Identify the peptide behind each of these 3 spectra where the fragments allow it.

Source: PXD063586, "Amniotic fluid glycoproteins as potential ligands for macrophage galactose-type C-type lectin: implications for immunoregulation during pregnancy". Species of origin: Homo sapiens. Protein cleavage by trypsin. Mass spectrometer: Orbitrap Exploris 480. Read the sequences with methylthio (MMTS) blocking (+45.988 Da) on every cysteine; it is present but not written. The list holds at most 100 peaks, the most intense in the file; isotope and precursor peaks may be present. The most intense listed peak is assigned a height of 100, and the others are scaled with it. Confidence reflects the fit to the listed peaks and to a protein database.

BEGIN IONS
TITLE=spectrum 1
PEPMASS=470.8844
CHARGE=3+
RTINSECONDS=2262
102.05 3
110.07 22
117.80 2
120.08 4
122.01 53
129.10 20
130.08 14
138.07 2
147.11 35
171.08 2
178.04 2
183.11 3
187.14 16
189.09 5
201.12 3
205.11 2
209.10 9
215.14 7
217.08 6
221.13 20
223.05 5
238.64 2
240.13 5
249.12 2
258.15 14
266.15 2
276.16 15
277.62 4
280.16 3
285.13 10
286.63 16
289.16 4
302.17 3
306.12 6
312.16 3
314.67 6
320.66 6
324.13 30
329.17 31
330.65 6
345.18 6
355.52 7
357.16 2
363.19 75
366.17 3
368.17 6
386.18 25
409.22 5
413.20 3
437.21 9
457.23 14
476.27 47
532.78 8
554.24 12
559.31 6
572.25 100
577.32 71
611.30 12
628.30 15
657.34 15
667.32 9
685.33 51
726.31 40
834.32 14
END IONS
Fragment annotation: 147.11 is y(1); 276.16 is y(2); 363.19 is y(3); 476.27 is y(4); 238.64 is y(4)++; 577.32 is y(5); 289.16 is y(5)++; 726.31 is y(6); 249.12 is b(2); 386.18 is b(3); 572.25 is b(5); 286.63 is b(5)++; 685.33 is b(6); 834.32 is b(7); 129.10 is y(1)-H2O; 258.15 is y(2)-H2O; 345.18 is y(3)-H2O; 559.31 is y(5)-H2O; 280.16 is y(5)-H2O++; 368.17 is b(3)-H2O; 554.24 is b(5)-H2O; 277.62 is b(5)-H2O++; 667.32 is b(6)-H2O; 221.13 is a(2); 657.34 is a(6); 183.11 is LS-H2O internal; 187.14 is TL-CO internal; 189.09 is SE-CO internal; 201.12 is LS internal; 209.10 is HA internal; 215.14 is TL internal; 217.08 is SE internal; 285.13 is FH internal; 302.17 is TLS internal; 324.13 is HAD internal; 437.21 is HADI internal; 102.05 is imm. E; 110.07 is imm. H; 120.08 is imm. F
Candidate peptides:
* TFHADICTLSEK, 0.99
Modified residues: only the fixed ones | Formula: C60H95N15O20S2 | Theoretical neutral mass: 1409.6319 Da | Explained intensity: 77% | Bonds covered: 9 of 11 | Species: Homo sapiens | Neutral mass: 1409.631 Da | Stretches of unproven order: T1-F2, A4-D5

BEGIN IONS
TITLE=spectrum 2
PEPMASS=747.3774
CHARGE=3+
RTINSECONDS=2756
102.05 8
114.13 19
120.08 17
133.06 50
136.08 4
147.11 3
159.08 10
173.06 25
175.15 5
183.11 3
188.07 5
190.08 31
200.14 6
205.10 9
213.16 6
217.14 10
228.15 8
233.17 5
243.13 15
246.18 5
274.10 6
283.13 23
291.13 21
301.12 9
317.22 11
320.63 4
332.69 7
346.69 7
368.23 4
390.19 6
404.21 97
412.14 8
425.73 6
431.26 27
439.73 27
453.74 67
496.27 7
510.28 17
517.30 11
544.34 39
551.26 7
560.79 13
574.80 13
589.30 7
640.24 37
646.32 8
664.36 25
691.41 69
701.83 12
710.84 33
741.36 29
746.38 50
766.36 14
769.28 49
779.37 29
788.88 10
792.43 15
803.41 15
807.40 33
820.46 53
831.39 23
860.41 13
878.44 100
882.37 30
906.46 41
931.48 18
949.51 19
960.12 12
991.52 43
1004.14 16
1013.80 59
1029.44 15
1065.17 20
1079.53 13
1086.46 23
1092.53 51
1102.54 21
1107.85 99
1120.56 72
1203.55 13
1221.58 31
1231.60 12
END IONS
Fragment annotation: none made
Candidate peptides: unidentified
Neutral mass: 2239.110 Da

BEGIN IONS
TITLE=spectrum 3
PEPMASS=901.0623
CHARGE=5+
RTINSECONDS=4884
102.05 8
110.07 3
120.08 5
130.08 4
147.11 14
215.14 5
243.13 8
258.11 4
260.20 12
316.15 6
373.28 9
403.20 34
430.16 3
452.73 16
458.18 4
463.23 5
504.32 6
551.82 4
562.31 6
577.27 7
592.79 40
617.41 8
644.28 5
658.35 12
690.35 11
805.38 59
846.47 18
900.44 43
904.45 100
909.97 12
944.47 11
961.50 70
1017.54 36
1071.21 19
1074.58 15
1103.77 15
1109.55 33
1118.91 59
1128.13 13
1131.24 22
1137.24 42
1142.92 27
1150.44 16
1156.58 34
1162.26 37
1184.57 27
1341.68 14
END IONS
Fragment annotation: 147.11 is y(1); 260.20 is y(2); 373.28 is y(3); 504.32 is y(4); 617.41 is y(5); 846.47 is y(7); 961.50 is y(8); 1074.58 is y(9); 909.97 is y(16)++; 1162.26 is y(31)+++; 463.23 is b(4); 577.27 is b(5); 690.35 is b(6); 805.38 is b(7); 403.20 is b(7)++; 904.45 is b(8); 452.73 is b(8)++; 1017.54 is b(9); 1109.55 is b(30)+++; 130.08 is y(1)-NH3; 944.47 is y(8)-NH3; 215.14 is IT internal; 243.13 is LE internal; 644.28 is PNFNGN internal; 102.05 is imm. E; 110.07 is imm. H; 120.08 is imm. F
Candidate peptides:
* (+26.02)-LGEHNIDVLEGNEQFINAAKIITHPNFNGNTLDNDIMLIK, 0.35
Neutral mass: 4500.275 Da